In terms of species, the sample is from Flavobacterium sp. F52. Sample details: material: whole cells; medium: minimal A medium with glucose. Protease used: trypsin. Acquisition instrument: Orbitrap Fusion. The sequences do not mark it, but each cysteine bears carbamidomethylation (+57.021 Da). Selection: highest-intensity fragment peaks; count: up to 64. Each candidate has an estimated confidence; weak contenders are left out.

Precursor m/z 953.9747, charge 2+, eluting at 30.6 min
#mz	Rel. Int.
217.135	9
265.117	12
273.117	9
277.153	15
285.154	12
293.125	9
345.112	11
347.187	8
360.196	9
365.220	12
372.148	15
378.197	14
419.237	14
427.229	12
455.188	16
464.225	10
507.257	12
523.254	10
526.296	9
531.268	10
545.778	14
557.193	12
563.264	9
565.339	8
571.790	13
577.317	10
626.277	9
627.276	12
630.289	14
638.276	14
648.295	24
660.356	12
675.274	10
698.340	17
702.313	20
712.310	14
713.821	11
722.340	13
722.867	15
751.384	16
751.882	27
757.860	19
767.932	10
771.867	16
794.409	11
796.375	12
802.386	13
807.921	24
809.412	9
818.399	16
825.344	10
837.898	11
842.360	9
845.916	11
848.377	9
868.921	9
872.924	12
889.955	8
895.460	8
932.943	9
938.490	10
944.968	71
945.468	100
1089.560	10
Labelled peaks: y(3) +FAK 365.22; y(5) +TV 565.34; y(8) +QMA 895.46; y(10) +HG 1089.56; y(14)²⁺ 722.87; y(15)²⁺ +G 751.38; y(16)²⁺ +I 807.92; b(6) 648.30; b(8) +AV 818.40; b(14)²⁺ 722.34; b(15)²⁺ +V 771.87; b(6)-H2O 630.29; b(7)-NH3 702.31; b(14)-NH3²⁺ 713.82; a(2) 265.12; a(3) 378.20; precursor-H2O²⁺ 944.97; precursor-NH3²⁺ 945.47; int YI 277.15; int IGN 285.15; y(15)²⁺ isotope 751.88
Proposed sequence: EYIGNAAVHGQMATVFAK [confident, 99%]
PTMs: none; Formula: C85H131N23O25S; Precursor mass error: -3.1 ppm; Intensity explained: 49%; Backbone bonds with an ion: 9 of 17; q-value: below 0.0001; Order not fixed by the main ion series: E1-Y2, N5-A6, A7-V8, H9-G10, Q11-A13, F16-K18